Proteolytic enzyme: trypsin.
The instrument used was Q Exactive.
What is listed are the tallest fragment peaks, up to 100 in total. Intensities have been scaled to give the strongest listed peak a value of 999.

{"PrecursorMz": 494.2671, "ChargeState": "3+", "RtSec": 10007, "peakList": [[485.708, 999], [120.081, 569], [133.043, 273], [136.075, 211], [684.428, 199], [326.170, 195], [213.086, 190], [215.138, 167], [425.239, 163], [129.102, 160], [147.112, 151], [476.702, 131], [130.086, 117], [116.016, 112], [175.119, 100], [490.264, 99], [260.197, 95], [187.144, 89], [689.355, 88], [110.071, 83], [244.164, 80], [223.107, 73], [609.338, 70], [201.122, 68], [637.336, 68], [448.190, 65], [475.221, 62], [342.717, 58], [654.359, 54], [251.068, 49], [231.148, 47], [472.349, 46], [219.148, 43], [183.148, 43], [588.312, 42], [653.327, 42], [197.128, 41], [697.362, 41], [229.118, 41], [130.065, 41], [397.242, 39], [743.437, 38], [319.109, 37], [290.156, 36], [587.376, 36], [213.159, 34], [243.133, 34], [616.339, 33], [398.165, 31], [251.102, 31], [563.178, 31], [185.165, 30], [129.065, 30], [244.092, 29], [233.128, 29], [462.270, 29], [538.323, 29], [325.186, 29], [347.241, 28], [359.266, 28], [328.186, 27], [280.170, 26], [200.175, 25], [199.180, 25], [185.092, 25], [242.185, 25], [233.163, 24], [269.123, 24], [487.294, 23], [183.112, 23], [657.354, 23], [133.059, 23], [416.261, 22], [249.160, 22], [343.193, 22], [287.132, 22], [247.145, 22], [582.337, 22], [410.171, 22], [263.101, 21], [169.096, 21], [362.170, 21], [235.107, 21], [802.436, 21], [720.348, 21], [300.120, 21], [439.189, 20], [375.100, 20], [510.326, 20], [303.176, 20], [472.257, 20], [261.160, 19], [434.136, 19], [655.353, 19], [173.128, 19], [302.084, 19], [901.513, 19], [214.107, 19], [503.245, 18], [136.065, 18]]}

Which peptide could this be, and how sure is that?
* KVDFFC(+57.02)PDIVIK (very strong)

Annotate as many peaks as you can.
{"120.08": "immonium F", "129.10": "y1-H2O", "130.09": "y1-NH3", "133.04": "immonium C(cam)", "147.11": "y1", "200.18": "a2", "242.19": "y2-H2O", "260.20": "y2", "325.19": "b3-H2O", "326.17": "b3-NH3", "328.19": "internal DIV", "342.72": "y6²⁺", "343.19": "b3", "359.27": "y3", "362.17": "internal VDF", "410.17": "internal DFF", "425.24": "internal PDIV", "462.27": "a4", "472.26": "b4-H2O", "472.35": "y4", "490.26": "b4", "538.32": "internal PDIVI", "587.38": "y5", "609.34": "a5", "637.34": "b5", "684.43": "y6"}

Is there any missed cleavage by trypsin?
Uncut after K1; total 1.

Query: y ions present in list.
y1, y2, y3, y4, y5 and y6.

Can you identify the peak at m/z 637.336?
m/z 637.336 is b5: the first 5 residues (KVDFF), charge 1+.